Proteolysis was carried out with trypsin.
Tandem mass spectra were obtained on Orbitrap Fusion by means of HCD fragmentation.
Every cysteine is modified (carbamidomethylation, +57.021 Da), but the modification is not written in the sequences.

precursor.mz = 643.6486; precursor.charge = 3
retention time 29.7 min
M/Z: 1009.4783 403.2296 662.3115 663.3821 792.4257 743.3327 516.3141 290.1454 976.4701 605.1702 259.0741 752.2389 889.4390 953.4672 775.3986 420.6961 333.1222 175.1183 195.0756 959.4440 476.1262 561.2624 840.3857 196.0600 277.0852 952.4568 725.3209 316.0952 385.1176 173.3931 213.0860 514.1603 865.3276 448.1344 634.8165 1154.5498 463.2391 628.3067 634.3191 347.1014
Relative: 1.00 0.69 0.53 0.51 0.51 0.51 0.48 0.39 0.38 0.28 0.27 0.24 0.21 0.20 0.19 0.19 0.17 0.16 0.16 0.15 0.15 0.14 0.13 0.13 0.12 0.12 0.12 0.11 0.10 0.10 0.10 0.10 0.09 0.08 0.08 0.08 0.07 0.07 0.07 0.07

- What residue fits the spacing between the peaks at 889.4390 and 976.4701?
  Gap of 87.0311 observed, consistent with residue mass 87.0320 for serine (S).

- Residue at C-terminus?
  R = arginine.

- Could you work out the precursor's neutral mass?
  The m/z less the proton mass (1.00728), all multiplied by 3, is 1927.924 Da.

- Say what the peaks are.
  175.1183 (y1), 420.6961 (b8++), 561.2624 (y4), 628.3067 (b6), 634.3191 (b12++), 634.8165 (b12++ isotope), 662.3115 (y5), 725.3209 (b7-H2O), 743.3327 (b7), 775.3986 (y6), 840.3857 (b8), 889.4390 (y7), 953.4672 (b9), 959.4440 (y8-NH3), 976.4701 (y8), 1154.5498 (b11)

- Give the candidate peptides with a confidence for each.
  LRDGADDPLSNLTEQER
Reliability: very strong, 99%